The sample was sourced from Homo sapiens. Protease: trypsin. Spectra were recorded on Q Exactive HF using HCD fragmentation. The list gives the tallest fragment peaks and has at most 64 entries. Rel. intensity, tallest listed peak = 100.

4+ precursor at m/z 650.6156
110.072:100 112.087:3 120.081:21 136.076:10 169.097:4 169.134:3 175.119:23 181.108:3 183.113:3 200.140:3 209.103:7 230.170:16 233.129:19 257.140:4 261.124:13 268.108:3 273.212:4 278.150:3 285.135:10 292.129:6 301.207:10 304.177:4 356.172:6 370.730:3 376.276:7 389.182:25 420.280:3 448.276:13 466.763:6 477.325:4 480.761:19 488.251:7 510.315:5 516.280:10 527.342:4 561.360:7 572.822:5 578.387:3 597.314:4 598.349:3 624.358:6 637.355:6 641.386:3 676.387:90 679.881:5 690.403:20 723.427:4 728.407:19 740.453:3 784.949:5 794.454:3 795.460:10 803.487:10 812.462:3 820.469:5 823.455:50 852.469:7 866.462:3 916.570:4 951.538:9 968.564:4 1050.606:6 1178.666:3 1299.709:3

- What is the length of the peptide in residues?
  A total of 20 residues.

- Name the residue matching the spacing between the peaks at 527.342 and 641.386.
  The spacing comes out at 114.044. That corresponds to asparagine (N), residue mass 114.043.

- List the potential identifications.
  (tmt)-AFLDFHALPYQVVEVNPVRR
Conf.: confident

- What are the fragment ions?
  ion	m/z
imm(H)	110.072
imm(R-NH3)	112.087
imm(F)	120.081
imm(Y)	136.076
y1	175.119
internal-HA-CO	181.108
internal-HA	209.103
cleaved tag	230.170
internal-PY-CO	233.129
internal-FH-CO	257.140
internal-PY	261.124
a1	273.212
internal-FH	285.135
internal-YQ	292.129
b1	301.207
internal-FHA	356.172
y6++	370.730
internal-PYQ	389.182
a2	420.280
b2	448.276
b6++	480.761
internal-PYQV	488.251
y4-NH3	510.315
b7++	516.280
y4	527.342
b3	561.360
b8++	572.822
y10++	598.349
y5-NH3	624.358
y5	641.386
b4	676.387
y11++	679.881
y6-NH3	723.427
y12++	728.407
y6	740.453
y13++	784.949
a5	795.460
y14++	820.469
b5	823.455
y7-NH3	852.469
y8-NH3	951.538
y8	968.564
y9-NH3	1050.606
y10-NH3	1178.666
Probable second peptide in the scan: (tmt)-VFVDLLPATQC(cam)TK(tmt)/3 at m/z 650.71, with y1 376.276, y2 477.325, y3 637.355, b4 690.403, b5 803.487, y5 866.462, b6 916.570